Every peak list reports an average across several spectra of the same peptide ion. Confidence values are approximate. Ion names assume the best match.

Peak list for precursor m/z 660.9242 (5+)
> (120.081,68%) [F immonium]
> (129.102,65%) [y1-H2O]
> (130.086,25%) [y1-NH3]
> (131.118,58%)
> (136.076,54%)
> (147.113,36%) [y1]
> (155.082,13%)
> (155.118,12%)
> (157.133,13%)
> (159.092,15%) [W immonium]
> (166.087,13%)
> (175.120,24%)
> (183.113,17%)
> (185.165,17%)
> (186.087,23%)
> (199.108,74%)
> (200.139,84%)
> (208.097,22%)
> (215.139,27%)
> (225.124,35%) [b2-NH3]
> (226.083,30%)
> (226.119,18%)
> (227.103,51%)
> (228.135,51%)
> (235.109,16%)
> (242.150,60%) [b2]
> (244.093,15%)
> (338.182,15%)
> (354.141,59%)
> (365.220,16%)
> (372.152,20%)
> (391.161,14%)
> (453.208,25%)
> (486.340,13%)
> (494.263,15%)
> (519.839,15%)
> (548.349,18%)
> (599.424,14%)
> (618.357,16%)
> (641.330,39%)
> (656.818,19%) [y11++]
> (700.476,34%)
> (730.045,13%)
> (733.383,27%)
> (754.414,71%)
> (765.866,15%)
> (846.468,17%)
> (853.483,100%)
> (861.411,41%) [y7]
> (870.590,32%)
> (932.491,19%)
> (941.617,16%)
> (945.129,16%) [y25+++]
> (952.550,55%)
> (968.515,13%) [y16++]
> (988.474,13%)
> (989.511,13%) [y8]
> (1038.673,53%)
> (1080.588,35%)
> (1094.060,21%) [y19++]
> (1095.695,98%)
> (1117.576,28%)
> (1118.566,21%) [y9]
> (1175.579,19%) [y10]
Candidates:
1) IQPETDDDSIGGHFLHLLHGEKPSQSWEK: strong, 90%
Molecular formula: C146H218N40O48; Matched intensity: 23%; Species: Escherichia coli

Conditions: The sample material stems from Escherichia coli. Fragmentation | HCD.